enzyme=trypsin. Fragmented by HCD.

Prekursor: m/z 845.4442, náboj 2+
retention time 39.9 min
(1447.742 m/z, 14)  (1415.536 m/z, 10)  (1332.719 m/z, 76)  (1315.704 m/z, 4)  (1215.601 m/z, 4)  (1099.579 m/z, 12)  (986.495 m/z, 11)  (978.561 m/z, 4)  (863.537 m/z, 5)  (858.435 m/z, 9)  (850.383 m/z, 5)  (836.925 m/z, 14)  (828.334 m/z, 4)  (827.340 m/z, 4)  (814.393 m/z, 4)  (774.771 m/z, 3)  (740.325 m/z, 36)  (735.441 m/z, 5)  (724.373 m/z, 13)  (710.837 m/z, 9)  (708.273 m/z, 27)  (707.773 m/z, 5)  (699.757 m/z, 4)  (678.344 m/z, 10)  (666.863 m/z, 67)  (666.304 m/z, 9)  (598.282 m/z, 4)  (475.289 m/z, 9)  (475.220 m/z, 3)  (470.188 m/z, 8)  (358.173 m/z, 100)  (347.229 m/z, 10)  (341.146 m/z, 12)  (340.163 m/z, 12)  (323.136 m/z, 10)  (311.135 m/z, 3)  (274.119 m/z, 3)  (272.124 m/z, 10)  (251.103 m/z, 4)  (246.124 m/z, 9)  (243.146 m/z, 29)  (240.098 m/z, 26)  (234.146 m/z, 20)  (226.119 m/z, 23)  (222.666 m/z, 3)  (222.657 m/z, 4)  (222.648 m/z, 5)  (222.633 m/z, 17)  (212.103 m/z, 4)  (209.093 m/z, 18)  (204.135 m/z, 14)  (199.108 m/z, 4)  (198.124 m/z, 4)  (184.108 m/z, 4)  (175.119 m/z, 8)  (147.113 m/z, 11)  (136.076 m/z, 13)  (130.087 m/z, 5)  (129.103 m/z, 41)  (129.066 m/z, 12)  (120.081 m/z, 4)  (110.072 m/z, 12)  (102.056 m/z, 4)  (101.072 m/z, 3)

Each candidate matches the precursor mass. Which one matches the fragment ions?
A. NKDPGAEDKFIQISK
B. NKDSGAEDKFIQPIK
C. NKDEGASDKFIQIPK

A, peptide NKDPGAEDKFIQISK. Matched b and y ions: 14 for A, 7 for B and 7 for C.

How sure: very strong
Interpreted peaks: 147.113: y1, 234.146: y2, 347.229: y3, 475.289: y4, 735.441: y6, 863.537: y7, 978.561: y8, 1332.719: y12, 666.863: y12^2, 1447.742: y13, 724.373: y13^2, 243.146: b2, 358.173: b3, 1215.601: b11, 129.103: y1-H2O, 130.087: y1-NH3, 226.119: b2-NH3, 340.163: b3-H2O, 341.146: b3-NH3, 836.925: precursor-NH3^2, 129.066: internal GA, 470.188: internal PGAED, 598.282: internal PGAEDK, 101.072: immonium Q, 102.056: immonium E, 120.081: immonium F